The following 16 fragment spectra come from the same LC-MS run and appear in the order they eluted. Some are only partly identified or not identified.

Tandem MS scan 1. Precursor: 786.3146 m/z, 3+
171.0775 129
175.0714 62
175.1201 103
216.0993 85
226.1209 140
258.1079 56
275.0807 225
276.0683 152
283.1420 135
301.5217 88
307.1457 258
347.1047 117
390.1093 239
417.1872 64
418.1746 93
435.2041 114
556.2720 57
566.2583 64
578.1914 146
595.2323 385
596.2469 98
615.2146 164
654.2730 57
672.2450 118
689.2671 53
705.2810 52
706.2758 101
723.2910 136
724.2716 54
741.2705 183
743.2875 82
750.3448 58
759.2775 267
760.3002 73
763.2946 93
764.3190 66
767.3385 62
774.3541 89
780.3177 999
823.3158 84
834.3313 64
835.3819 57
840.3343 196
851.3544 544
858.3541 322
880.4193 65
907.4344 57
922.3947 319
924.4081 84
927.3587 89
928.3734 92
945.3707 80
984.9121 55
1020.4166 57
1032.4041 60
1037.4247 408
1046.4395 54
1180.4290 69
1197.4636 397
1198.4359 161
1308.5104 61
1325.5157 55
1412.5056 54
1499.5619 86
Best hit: NC(+57.02)DPQGSVSSQC(+57.02)DAAGQC(+57.02)QC(+57.02)K
Probability: 99%
Bonds covered: 17 of 20
Precursor neutral mass: 2355.922 Da
Assigned peaks: 175.0714 internal SS, 216.0993 internal SQ, 226.1209 internal PQ, 258.1079 internal DAA, 275.0807 b2, 276.0683 internal C(+57.02)D, 283.1420 internal PQG, 307.1457 y2, 347.1047 internal C(+57.02)DA, 390.1093 b3, 418.1746 y3-NH3, 435.2041 y3, 556.2720 internal PQGSVS, 595.2323 y4, 615.2146 b5, 672.2450 b6, 706.2758 y5-NH3, 723.2910 y5, 741.2705 b7-H2O, 759.2775 b7, 763.2946 y6-NH3, 780.3177 y6, 834.3313 y7-NH3, 840.3343 b8-H2O, 851.3544 y7, 858.3541 b8, 922.3947 y8, 927.3587 b9-H2O, 945.3707 b9, 1032.4041 b10, 1037.4247 y9, 1180.4290 y10-NH3, 1197.4636 y10, 1325.5157 y11, 1499.5619 y13

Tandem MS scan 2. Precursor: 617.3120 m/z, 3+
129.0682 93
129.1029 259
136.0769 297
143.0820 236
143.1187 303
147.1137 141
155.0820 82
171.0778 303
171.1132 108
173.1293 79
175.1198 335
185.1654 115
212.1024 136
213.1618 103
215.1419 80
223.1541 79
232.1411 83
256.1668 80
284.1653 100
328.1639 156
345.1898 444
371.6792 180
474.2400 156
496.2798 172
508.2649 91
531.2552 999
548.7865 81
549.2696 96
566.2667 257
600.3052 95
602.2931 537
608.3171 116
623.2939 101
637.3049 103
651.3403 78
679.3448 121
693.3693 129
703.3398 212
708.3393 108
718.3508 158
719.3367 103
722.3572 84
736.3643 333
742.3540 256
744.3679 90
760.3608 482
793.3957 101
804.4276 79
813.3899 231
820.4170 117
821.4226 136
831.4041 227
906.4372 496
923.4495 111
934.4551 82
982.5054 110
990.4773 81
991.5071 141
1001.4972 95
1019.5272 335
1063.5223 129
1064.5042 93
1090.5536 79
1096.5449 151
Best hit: GP(+15.99)P(+15.99)GPQGLP(+15.99)GLAGTAGEP(+15.99)GR
Probability: 40%
Next best: GPP(+15.99)GP(+15.99)QGLP(+15.99)GLAGTAGEP(+15.99)GR, probability 30%; none of these, probability 30%
Precursor neutral mass: 1848.914 Da
Assigned peaks (first sequence): 129.0682 internal AG, 143.0820 a2, 143.1187 internal GL-CO, 155.0820 internal GP, 171.0778 b2, 171.1132 internal GL, 175.1198 y1, 232.1411 y2, 328.1639 y3-NH3, 345.1898 y3, 371.6792 y8-H2O^2, 474.2400 y4, 531.2552 y5, 549.2696 y12-NH3^2, 566.2667 b6, 602.2931 y6, 703.3398 y7, 718.3508 b8-H2O, 719.3367 b8-NH3, 736.3643 b8, 742.3540 y8-H2O, 760.3608 y8, 813.3899 y9-H2O, 831.4041 y9, 906.4372 b10, 1001.4972 y11, 1019.5272 b11, 1090.5536 b12, 1096.5449 y12-H2O

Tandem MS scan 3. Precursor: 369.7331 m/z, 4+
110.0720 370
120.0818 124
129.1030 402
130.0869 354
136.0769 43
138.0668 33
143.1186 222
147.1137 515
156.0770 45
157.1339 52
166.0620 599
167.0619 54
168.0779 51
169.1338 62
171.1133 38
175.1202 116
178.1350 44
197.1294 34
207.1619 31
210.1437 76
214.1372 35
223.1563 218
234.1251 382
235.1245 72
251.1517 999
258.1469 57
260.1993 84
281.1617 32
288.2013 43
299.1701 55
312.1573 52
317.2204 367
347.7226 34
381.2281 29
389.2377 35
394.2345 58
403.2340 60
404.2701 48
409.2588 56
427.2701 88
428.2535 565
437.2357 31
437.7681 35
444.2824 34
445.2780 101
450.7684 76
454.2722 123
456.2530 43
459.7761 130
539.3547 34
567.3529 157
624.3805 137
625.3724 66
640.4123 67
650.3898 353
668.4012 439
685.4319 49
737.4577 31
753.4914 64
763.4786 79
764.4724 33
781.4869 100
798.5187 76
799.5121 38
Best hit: not identified
Precursor neutral mass: 1474.903 Da

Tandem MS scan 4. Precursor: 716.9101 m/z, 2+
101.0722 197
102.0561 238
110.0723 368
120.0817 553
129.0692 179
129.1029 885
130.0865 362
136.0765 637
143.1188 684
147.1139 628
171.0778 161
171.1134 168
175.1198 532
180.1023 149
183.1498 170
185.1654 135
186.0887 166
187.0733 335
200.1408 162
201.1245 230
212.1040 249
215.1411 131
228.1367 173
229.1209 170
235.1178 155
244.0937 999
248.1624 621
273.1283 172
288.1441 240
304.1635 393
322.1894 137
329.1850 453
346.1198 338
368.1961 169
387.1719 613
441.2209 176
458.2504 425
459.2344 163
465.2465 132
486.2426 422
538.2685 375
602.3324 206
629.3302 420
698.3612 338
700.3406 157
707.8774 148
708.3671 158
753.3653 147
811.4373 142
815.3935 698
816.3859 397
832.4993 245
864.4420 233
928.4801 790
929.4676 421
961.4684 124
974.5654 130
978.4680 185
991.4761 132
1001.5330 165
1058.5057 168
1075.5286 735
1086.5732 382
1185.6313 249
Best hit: GQC(+57.02)IK(+14.02)PLFGAVTK
Probability: 85%
Next best: none of these, probability 15%
Bonds covered: 7 of 12
Precursor neutral mass: 1431.806 Da
Assigned peaks: 101.0722 immonium Q, 120.0817 immonium F, 129.1029 y1-H2O, 130.0865 y1-NH3, 147.1139 y1, 186.0887 b2, 248.1624 y2, 346.1198 b3, 698.3612 b6, 832.4993 y8, 1086.5732 b10, 1185.6313 b11

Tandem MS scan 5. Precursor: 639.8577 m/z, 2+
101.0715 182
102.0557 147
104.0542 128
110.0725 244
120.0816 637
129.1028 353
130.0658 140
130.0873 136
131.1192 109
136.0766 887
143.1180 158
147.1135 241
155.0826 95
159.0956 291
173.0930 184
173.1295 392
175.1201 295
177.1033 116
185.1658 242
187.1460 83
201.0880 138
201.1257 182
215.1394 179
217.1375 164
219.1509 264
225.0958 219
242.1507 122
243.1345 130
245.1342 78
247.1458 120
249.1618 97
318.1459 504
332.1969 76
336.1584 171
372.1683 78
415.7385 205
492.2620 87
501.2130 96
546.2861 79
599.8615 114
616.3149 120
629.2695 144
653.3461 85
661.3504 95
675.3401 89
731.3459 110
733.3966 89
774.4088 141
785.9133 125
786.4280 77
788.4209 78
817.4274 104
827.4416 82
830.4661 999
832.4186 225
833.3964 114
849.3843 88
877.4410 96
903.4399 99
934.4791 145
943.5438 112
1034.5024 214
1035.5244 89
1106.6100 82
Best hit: ATYLPQLTTE(+14.02)K
Probability: 85%
Next best: none of these, probability 15%
Bonds covered: 6 of 10
Precursor neutral mass: 1277.701 Da
Assigned peaks: 101.0715 immonium Q, 129.1028 y1-H2O, 130.0873 y1-NH3, 136.0766 immonium Y, 147.1135 y1, 155.0826 b2-H2O, 173.0930 b2, 318.1459 b3-H2O, 336.1584 b3, 415.7385 y7^2, 492.2620 y4, 546.2861 b5, 733.3966 y6, 830.4661 y7, 943.5438 y8, 1106.6100 y9

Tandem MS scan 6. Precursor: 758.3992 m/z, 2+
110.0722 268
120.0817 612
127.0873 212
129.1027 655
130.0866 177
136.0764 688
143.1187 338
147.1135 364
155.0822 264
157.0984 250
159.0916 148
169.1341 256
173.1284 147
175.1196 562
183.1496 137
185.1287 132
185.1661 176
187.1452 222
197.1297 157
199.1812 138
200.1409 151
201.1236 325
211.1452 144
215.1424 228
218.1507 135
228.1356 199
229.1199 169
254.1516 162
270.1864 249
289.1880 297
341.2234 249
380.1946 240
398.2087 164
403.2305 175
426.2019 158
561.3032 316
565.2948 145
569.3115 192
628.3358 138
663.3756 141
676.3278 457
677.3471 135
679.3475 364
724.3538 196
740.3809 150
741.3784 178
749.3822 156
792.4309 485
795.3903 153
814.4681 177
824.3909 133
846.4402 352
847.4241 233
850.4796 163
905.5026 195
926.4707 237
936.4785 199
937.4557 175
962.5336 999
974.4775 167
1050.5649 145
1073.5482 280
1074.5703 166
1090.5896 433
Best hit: GDGPVQGIINFE(+14.02)QK
Probability: 50%
Next best: none of these, probability 50%
Precursor neutral mass: 1514.784 Da
Assigned peaks: 120.0817 immonium F, 129.1027 y1-H2O, 130.0866 y1-NH3, 147.1135 y1, 254.1516 internal GPV, 426.2019 b5, 565.2948 y4, 663.3756 y12-H2O^2, 679.3475 y5, 724.3538 b8, 749.3822 prec-H2O^2, 792.4309 y6, 905.5026 y7, 962.5336 y8, 1073.5482 y9-NH3, 1090.5896 y9

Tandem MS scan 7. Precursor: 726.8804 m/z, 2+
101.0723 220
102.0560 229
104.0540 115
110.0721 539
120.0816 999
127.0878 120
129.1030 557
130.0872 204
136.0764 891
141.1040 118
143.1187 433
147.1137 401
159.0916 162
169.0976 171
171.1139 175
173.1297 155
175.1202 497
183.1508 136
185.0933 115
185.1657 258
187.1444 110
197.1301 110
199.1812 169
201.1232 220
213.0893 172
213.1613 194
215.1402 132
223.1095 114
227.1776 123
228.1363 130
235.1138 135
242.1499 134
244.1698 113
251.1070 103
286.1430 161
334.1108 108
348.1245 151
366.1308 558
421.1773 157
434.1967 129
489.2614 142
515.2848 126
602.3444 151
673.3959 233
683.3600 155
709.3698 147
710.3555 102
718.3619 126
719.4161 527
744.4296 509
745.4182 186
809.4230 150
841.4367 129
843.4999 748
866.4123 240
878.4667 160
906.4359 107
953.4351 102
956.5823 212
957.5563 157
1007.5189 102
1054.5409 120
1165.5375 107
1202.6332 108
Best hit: YSDMIVAAIQAE(+14.02)K
Probability: 85%
Next best: none of these, probability 15%
Bonds covered: 9 of 12
Precursor neutral mass: 1451.746 Da
Assigned peaks: 101.0723 immonium Q, 104.0540 immonium M, 129.1030 y1-H2O, 130.0872 y1-NH3, 136.0764 immonium Y, 147.1137 y1, 223.1095 a2, 242.1499 internal VAA, 251.1070 b2, 334.1108 internal SDM, 348.1245 b3-H2O, 366.1308 b3, 489.2614 y4, 602.3444 y5, 673.3959 y6, 718.3619 prec-NH3^2, 744.4296 y7, 843.4999 y8, 956.5823 y9, 1202.6332 y11

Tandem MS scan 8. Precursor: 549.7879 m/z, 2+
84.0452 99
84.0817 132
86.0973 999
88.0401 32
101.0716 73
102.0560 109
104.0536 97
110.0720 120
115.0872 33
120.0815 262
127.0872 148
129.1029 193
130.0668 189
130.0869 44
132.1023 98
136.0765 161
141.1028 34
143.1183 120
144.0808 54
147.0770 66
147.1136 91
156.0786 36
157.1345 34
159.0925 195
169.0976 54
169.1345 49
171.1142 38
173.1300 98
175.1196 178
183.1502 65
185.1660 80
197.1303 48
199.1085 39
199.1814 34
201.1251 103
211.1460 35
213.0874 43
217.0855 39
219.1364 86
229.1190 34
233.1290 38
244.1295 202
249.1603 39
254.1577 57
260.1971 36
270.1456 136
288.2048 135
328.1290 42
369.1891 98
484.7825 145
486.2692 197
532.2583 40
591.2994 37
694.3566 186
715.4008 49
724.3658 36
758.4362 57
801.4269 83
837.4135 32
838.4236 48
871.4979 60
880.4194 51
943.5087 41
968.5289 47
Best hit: RPDPIDWSL
Probability: 50%
Next best: none of these, probability 50%
Precursor neutral mass: 1097.561 Da
Assigned peaks: 86.0973 immonium L/I, 88.0401 immonium D, 132.1023 y1, 159.0925 immonium W, 201.1251 y2-H2O, 219.1364 y2, 254.1577 b2, 369.1891 b3, 694.3566 b6, 880.4194 b7

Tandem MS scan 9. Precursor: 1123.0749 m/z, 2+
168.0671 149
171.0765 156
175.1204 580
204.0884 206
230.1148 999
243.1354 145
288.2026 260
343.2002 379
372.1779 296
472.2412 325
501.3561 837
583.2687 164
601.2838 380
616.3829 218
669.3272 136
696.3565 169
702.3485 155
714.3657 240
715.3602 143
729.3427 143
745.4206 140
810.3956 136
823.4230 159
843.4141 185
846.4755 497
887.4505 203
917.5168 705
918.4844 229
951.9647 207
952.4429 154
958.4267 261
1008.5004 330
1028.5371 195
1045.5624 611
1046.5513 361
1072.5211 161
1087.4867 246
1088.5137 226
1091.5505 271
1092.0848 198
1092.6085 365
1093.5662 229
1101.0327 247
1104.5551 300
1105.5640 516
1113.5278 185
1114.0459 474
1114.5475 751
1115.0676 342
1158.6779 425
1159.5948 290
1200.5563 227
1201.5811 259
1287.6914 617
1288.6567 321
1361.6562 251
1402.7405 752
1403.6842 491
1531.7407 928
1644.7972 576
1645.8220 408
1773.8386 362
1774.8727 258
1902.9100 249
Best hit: TQLEELEDELQATEDAK(+14.02)LR
Probability: 85%
Next best: none of these, probability 15%
Bonds covered: 17 of 18
Precursor neutral mass: 2244.135 Da
Assigned peaks: 175.1204 y1, 230.1148 b2, 243.1354 internal LE, 288.2026 y2, 343.2002 b3, 372.1779 internal LEE, 472.2412 b4, 501.3561 y4, 583.2687 b5-H2O, 601.2838 b5, 616.3829 y5, 696.3565 b6-H2O, 714.3657 b6, 745.4206 y6, 843.4141 b7, 846.4755 y7, 887.4505 y15^2, 917.5168 y8, 951.9647 y16^2, 958.4267 b8, 1008.5004 y17^2, 1028.5371 y9-NH3, 1045.5624 y9, 1072.5211 y18^2, 1087.4867 b9, 1114.0459 prec-H2O^2, 1114.5475 prec-NH3^2, 1200.5563 b10, 1287.6914 y11, 1402.7405 y12, 1531.7407 y13, 1902.9100 y16

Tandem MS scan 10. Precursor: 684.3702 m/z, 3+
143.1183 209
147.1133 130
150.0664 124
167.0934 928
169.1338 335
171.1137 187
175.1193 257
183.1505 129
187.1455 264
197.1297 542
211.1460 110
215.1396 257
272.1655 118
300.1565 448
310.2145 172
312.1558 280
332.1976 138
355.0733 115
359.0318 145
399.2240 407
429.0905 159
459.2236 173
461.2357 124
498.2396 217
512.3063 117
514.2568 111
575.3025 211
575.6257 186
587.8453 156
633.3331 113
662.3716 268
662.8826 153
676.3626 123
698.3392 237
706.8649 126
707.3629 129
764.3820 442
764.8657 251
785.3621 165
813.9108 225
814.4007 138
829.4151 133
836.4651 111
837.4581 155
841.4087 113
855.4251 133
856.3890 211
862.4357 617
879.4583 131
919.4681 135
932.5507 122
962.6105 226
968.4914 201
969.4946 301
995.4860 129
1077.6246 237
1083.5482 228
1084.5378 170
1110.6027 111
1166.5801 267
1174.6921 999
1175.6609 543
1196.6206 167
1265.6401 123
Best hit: none found
Precursor neutral mass: 2050.089 Da

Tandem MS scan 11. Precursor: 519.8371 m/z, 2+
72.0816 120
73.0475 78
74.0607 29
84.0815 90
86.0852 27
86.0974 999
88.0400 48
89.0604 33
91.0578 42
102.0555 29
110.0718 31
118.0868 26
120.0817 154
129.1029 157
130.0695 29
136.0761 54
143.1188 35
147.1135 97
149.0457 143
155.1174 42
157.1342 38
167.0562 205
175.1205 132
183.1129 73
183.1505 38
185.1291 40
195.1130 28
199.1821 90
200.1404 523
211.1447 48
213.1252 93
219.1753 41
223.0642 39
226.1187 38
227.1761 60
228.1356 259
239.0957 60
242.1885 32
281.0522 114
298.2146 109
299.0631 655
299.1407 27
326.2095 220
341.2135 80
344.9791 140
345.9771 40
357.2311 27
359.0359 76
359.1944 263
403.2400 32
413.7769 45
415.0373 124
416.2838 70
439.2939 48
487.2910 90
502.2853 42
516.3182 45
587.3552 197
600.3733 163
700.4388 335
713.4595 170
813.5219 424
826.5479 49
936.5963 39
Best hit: (+27.99)-IALLLKPDK
Probability: 85%
Next best: none of these, probability 15%
Bonds covered: 6 of 8
Precursor neutral mass: 1037.660 Da
Assigned peaks: 84.0815 immonium K-NH3, 86.0974 immonium L/I, 88.0400 immonium D, 129.1029 y1-H2O, 147.1135 y1, 185.1291 a2, 195.1130 b2-H2O, 213.1252 b2, 298.2146 a3, 326.2095 b3, 357.2311 y6^2, 359.1944 y3, 413.7769 y7^2, 439.2939 b4, 487.2910 y4, 600.3733 y5, 713.4595 y6, 826.5479 y7

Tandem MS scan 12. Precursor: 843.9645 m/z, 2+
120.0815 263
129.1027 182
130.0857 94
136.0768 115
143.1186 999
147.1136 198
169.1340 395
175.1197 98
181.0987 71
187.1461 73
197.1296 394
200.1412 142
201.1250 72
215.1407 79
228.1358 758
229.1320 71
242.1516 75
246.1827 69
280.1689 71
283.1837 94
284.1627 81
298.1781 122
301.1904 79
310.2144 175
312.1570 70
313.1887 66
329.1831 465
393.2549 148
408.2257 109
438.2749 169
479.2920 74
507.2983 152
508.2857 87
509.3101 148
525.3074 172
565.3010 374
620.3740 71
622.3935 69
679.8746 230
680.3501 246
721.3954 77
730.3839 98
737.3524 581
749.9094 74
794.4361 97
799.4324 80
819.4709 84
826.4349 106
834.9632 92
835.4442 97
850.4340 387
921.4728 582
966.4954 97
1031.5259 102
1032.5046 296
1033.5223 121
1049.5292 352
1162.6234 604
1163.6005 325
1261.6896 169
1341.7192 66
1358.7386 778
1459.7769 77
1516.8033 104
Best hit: (+57.02)-LGTPVLQALGDGDFVK
Probability: 75%
Next best: none of these, probability 25%
Precursor neutral mass: 1685.914 Da
Assigned peaks: 120.0815 immonium F, 129.1027 y1-H2O, 130.0857 y1-NH3, 143.1186 a1, 147.1136 y1, 169.1340 internal PV-CO, 197.1296 internal PV, 200.1412 a2, 228.1358 b2, 242.1516 internal LQ, 246.1827 y2, 280.1689 internal TPV-H2O, 298.1781 internal TPV, 301.1904 a3, 310.2144 internal PVL, 313.1887 internal LQA, 329.1831 b3, 393.2549 y3, 408.2257 b4-H2O, 438.2749 internal PVLQ, 507.2983 b5-H2O, 508.2857 y4, 509.3101 internal PVLQA, 525.3074 b5, 565.3010 y5, 620.3740 b6-H2O, 622.3935 internal PVLQAL, 679.8746 y13^2, 721.3954 y14-H2O^2, 737.3524 y7, 749.9094 y15-H2O^2, 819.4709 b8-H2O, 834.9632 prec-H2O^2, 835.4442 prec-NH3^2, 850.4340 y8, 921.4728 y9, 1031.5259 y10-H2O, 1032.5046 y10-NH3, 1049.5292 y10, 1162.6234 y11, 1261.6896 y12, 1341.7192 y13-NH3, 1358.7386 y13, 1459.7769 y14, 1516.8033 y15

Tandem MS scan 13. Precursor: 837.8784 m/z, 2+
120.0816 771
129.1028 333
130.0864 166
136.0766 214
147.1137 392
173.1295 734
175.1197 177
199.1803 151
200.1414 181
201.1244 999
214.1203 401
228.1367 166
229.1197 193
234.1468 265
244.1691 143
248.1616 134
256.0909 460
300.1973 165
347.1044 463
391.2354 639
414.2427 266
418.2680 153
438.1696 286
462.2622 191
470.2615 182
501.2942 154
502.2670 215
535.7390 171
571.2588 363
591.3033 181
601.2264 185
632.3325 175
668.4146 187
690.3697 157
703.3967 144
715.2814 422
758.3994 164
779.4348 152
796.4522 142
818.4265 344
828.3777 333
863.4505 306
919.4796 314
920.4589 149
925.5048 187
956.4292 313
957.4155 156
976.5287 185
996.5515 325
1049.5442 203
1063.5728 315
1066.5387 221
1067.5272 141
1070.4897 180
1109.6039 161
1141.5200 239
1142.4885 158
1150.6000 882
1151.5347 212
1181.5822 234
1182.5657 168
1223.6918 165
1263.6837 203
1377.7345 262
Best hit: (+27.99)-TC(+57.02)GFDFTGAVEDISK
Probability: 90%
Bonds covered: 10 of 14
Precursor neutral mass: 1673.742 Da
Assigned peaks: 120.0816 immonium F, 129.1028 y1-H2O, 130.0864 y1-NH3, 147.1137 y1, 228.1367 internal GAV, 234.1468 y2, 347.1044 b3, 462.2622 y4, 591.3033 y5, 690.3697 y6, 818.4265 y8, 919.4796 y9, 1066.5387 y10, 1181.5822 y11

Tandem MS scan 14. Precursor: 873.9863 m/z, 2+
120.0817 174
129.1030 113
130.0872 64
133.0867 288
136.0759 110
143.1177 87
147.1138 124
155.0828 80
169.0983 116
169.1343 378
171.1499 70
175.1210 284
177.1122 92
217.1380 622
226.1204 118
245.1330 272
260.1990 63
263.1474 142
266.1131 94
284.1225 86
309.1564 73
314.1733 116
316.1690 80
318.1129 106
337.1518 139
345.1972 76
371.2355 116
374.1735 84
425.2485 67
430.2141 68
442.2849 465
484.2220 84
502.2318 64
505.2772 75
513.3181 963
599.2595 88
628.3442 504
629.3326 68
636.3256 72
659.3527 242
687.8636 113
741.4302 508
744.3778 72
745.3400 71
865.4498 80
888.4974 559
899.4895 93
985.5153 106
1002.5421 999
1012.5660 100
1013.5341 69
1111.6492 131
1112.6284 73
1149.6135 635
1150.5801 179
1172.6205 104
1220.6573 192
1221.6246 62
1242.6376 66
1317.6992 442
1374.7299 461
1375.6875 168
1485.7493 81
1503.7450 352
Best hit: no reliable match
Precursor neutral mass: 1745.958 Da

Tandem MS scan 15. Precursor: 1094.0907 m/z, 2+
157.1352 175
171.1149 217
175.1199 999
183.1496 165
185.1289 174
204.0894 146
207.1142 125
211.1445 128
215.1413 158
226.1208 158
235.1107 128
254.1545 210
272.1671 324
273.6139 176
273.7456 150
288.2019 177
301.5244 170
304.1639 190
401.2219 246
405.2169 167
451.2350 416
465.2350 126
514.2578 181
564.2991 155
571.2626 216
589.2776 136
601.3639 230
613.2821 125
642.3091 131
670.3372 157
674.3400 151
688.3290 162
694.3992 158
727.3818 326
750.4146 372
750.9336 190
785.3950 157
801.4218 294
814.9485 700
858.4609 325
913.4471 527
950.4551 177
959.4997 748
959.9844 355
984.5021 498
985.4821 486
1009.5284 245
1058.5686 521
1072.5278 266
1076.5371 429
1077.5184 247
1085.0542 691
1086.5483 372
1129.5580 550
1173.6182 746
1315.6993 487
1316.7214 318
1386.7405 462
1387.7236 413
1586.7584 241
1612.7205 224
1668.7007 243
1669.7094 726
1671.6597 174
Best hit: GLVSSDELAK(+14.02)DVTGAEALLER
Probability: 90%
Bonds covered: 12 of 20
Precursor neutral mass: 2186.167 Da
Assigned peaks: 171.1149 b2, 175.1199 y1, 304.1639 y2, 601.3639 y5, 750.4146 y14^2, 785.3950 b16-NH3^2, 814.9485 y15^2, 858.4609 y8, 959.4997 y9, 1058.5686 y10, 1085.0542 prec-H2O^2, 1129.5580 b11, 1173.6182 y11, 1315.6993 y12, 1386.7405 y13, 1586.7584 b16

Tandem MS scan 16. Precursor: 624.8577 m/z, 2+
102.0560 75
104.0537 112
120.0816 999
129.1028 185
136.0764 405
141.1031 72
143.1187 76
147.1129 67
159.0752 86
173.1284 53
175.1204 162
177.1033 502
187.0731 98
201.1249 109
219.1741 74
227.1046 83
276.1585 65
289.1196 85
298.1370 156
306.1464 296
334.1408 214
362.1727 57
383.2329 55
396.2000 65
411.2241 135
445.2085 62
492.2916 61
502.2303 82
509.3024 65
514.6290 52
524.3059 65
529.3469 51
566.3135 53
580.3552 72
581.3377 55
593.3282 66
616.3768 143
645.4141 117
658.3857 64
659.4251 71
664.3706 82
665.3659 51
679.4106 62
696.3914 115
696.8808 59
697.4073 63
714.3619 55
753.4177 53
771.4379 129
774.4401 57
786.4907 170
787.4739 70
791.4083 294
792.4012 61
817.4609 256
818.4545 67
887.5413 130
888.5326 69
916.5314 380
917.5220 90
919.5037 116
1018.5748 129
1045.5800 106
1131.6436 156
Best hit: (+27.99)-GIYTGLSAGLLR
Probability: 85%
Next best: none of these, probability 15%
Bonds covered: 6 of 11
Precursor neutral mass: 1247.701 Da
Assigned peaks: 136.0764 immonium Y, 175.1204 y1, 362.1727 b3, 445.2085 b4-H2O, 502.2303 b5-H2O, 529.3469 y5, 616.3768 y6, 786.4907 y8, 791.4083 b8, 887.5413 y9

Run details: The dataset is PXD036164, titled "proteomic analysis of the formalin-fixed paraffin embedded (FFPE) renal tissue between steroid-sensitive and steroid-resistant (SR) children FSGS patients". Origin (species): Homo sapiens. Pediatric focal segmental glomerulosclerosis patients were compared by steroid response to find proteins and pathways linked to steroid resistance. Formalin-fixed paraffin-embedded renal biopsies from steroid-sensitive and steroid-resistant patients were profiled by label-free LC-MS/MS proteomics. The sample: material: kidney biopsy, formalin-fixed paraffin-embedded; clinical group: focal segmental glomerulosclerosis (children). The protease used was trypsin. Fragmentation was carried out by HCD, with Q Exactive HF as the instrument.